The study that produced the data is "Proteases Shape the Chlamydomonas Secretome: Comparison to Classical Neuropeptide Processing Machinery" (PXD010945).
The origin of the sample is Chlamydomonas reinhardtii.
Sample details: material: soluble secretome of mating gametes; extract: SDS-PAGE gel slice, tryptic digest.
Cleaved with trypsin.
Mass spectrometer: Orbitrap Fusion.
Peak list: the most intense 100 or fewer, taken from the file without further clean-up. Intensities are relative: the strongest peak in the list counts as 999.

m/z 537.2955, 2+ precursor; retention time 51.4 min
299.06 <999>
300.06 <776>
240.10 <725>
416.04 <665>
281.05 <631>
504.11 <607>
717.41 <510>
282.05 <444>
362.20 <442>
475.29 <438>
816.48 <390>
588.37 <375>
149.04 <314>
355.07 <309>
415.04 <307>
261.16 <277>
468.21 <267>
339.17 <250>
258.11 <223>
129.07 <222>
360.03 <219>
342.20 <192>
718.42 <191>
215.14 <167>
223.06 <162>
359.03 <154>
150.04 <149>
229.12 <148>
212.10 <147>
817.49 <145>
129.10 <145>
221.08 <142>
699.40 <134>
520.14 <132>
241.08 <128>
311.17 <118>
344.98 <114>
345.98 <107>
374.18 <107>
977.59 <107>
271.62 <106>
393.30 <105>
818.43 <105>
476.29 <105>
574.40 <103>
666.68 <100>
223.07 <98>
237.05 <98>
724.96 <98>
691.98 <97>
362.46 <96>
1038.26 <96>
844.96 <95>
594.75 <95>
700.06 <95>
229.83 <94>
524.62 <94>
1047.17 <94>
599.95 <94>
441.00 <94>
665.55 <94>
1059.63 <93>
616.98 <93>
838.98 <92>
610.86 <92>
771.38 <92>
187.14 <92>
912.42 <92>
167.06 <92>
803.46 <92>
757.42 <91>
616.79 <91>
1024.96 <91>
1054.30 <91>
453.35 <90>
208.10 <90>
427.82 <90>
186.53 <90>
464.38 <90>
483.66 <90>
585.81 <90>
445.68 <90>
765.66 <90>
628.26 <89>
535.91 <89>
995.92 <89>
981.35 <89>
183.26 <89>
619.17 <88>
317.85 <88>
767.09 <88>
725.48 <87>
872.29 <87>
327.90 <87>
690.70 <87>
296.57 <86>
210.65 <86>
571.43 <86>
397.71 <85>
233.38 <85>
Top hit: EQVEILTNK
Estimated confidence: 0.99
Molecular formula: C46H80N12O17
Calculated monoisotopic mass: 1072.5764 Da
Precursor error: +0.0 ppm
Matched intensity: 28%
Cleavages seen: 6 of 8
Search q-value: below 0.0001
From protein: Glycerol-3-phosphate dehydrogenase [NAD(+)] (CHLRE_10g421700v5, A0A2K3D977)
Species: Chlamydomonas reinhardtii
Order not fixed by the main ion series: E1-Q2, N8-K9
Matched peaks:
  240.10 b2-H2O
  717.41 y6
  362.20 y3
  475.29 y4
  816.48 y7
  588.37 y5
  261.16 y2
  468.21 b4-H2O
  339.17 b3-H2O
  258.11 b2
  342.20 int. VEI
  718.42 y6 13C
  817.49 y7 13C
  129.10 y1-H2O
  699.40 y6-H2O
  241.08 b2-NH3
  476.29 y4 13C